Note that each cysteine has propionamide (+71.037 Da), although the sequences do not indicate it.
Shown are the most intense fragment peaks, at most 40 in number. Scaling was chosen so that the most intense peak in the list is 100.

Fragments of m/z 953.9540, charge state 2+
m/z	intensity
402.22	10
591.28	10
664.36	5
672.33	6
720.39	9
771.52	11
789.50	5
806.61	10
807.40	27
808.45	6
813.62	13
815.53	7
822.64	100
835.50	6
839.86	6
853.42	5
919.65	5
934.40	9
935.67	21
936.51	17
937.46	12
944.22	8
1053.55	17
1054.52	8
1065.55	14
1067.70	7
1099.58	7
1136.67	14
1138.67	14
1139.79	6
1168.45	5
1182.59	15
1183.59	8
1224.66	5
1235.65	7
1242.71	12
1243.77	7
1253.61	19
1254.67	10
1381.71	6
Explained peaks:
| m/z | ion |
|---|---|
| 822.64 | y8 |
| 1065.55 | y11 |
| 1136.67 | y12 |
| 813.62 | y17 2+ |
| 771.52 | b8 |
| 720.39 | y15 2+ |
| 1235.65 | y13 |
| 1067.70 | b12-H2O |
| 672.33 | b7 |
| 1168.45 | b13-H2O |
| 919.65 | y9-H2O |
Candidates, best first:
1. [-17.0265]-QGLADGFVAGADTTTSDVAK, probable
2. IYTFQAEVFSEEESAR isolated at M+1, outside chance
The fragments do not clearly separate these candidates.
Chemical formula: C81H127N21O32; Calculated mass: 1905.8956 Da; Precursor error: -1.1 ppm; Cleavages seen: 6 of 19; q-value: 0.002; Precursor neutral mass: 1905.893 Da

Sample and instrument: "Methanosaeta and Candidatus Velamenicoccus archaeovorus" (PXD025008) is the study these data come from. Sample conditions: run type: fraction series; organism: Methanosaeta and Candidatus Velamenicoccus archaeovorus (enrichment culture); material: cells; medium: methanogenic medium with limonene as carbon source; extract: 10 000 S pellet (10kS cells); fraction: gel slice 10. Digestion enzyme: trypsin. Instrument and fragmentation method: LTQ Orbitrap Velos, CID. The fragment scans are low resolution (about ±0.5 m/z).